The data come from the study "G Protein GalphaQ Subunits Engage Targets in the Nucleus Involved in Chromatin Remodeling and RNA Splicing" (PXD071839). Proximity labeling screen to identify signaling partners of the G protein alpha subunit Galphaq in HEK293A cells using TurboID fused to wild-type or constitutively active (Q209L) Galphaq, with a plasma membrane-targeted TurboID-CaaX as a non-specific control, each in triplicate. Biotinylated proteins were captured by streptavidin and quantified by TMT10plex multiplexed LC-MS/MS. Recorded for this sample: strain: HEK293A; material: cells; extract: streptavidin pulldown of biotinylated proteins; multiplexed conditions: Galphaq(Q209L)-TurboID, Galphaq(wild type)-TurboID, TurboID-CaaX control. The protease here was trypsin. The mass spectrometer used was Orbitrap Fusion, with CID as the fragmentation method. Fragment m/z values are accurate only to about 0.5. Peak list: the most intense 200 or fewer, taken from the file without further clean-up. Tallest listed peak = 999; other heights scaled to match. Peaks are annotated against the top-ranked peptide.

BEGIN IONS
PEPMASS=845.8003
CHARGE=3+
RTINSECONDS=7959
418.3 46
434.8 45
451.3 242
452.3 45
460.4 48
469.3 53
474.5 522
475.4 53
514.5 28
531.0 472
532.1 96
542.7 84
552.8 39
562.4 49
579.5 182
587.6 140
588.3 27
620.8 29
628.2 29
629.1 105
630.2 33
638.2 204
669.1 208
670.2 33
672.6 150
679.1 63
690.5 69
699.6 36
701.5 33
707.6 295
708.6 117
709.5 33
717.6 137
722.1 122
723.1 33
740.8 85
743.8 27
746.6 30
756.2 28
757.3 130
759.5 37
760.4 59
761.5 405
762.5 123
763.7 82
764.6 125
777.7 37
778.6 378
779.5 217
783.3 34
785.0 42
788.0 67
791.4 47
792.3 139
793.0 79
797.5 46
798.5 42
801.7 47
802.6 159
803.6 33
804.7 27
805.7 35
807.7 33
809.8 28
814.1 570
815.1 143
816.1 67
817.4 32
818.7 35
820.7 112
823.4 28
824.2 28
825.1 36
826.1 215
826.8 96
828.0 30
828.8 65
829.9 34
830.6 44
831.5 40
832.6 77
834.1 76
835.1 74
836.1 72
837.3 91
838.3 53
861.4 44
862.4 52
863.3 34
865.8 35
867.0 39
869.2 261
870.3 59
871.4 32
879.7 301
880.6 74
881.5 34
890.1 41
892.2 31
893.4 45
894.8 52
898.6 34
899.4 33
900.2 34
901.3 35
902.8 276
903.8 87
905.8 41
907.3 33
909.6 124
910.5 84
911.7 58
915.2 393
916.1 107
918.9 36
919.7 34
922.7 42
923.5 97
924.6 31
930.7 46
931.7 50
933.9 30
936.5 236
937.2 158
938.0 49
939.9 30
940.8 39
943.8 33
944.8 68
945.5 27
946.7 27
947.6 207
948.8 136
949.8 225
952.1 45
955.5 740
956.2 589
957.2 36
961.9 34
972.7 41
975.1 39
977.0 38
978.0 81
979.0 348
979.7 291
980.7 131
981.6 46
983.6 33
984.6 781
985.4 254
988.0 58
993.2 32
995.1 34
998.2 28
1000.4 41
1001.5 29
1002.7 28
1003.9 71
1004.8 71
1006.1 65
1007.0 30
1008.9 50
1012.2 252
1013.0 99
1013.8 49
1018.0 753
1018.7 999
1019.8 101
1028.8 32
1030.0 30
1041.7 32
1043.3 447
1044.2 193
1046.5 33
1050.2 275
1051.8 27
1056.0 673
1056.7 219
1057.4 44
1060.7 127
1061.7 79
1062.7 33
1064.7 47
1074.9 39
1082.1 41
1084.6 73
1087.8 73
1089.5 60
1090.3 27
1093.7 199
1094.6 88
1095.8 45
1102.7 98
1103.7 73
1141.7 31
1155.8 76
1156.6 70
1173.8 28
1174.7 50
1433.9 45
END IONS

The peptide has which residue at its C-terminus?
K (lysine).

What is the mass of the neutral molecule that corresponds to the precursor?
Taking the proton mass 1.00728 off the m/z and then multiplying by 3 gives 2534.379 Da.

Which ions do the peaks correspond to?
y1 +K[TMTpro]	451.3
y2 +Q	579.5
y3 +Q	707.6
y5 +MA	909.6
y7 +LA	1093.7
y9^2 +GW	669.1
y10 +P	1433.9
y10^2	717.6
b4	797.5
b6 +AS	955.5
b7 +F	1102.7
b9^2 +PG	629.1
b10^2 +W	722.1
b12^2 +LA	814.1
b13^2 +M	879.7
b14^2 +A	915.2
b15^2 +Q	979.0
b16^2 +Q	1043.3
y4 or b11^2	778.6
y1 isotope	452.3
y3 isotope	708.6
y5 isotope	910.5
y7 isotope	1094.6
b7 isotope	1103.7

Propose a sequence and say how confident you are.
{"[TMTpro]-NQHLASFPGWLAMAQQK[TMTpro]": 0.99}

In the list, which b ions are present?
b4, b6, b7, b9, b10, b12, b13, b14, b15 and b16.

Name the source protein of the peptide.
FYVE and coiled-coil domain-containing protein 1 (FYCO1, Q9BQS8), residues 362 to 378.